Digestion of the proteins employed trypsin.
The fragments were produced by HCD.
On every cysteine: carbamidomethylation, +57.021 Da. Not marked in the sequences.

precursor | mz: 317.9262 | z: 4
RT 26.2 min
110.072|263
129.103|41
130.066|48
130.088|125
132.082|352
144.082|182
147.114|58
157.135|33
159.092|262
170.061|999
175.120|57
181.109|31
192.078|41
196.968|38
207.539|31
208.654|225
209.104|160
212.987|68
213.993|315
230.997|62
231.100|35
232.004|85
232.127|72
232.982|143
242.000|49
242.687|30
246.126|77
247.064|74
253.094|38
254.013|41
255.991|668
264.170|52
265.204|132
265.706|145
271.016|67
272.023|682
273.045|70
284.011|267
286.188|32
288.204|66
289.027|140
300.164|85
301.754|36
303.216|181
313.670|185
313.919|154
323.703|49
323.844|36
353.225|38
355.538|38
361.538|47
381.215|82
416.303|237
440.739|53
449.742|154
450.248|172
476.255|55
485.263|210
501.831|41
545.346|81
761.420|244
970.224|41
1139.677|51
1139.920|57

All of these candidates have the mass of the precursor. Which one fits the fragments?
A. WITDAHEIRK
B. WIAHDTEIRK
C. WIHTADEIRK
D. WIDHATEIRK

Answer: B
b and y ions matched to peaks: 8 for A, 13 for B, 8 for C and 9 for D.

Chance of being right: 99%
Peak assignments: 110.072 imm(H); 129.103 y1-H2O; 130.088 y1-NH3; 147.114 y1; 159.092 imm(W); 208.654 y3^2+; 264.170 y4-H2O^2+; 286.188 y2-NH3; 300.164 y7^3+; 303.216 y2; 313.670 prec-NH3^4+; 313.919 prec-NH3^4+ M+1; 323.703 y5^2+; 323.844 y8^3+; 361.538 y9^3+; 381.215 y6^2+; 416.303 y3; 440.739 y7-H2O^2+; 449.742 y7^2+; 450.248 y7^2+ M+1; 476.255 y8-H2O^2+; 485.263 y8^2+; 545.346 y4; 761.420 y6